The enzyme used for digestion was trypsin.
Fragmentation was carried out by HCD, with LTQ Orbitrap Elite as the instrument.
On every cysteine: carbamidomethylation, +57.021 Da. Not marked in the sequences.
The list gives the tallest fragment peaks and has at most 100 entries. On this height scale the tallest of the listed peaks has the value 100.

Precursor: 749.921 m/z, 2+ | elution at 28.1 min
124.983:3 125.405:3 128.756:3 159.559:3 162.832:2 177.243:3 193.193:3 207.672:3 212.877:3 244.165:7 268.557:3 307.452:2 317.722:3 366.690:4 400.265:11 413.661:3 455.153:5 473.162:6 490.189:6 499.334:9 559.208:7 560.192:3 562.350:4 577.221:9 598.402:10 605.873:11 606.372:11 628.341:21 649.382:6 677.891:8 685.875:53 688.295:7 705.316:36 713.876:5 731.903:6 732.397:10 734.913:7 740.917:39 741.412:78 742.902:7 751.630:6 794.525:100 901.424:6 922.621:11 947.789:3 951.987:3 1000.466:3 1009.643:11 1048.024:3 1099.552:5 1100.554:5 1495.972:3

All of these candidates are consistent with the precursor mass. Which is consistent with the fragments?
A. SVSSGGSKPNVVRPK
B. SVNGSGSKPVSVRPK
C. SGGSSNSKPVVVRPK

SGGSSNSKPVVVRPK, option C. Matches (b and y ions) = 6 for A, 4 for B and 14 for C.

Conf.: secure
Fragment matches:
y2	244.165
y3	400.265
b6-NH3	473.162
b6	490.189
y4	499.334
b7-H2O	559.208
b7-NH3	560.192
y10^2	562.350
b7	577.221
y5	598.402
b13^2	628.341
y12^2	649.382
y13^2	677.891
b8-NH3	688.295
b8	705.316
prec-H2O^2	740.917
prec-NH3^2	741.412
y7	794.525
y8	922.621
y9	1009.643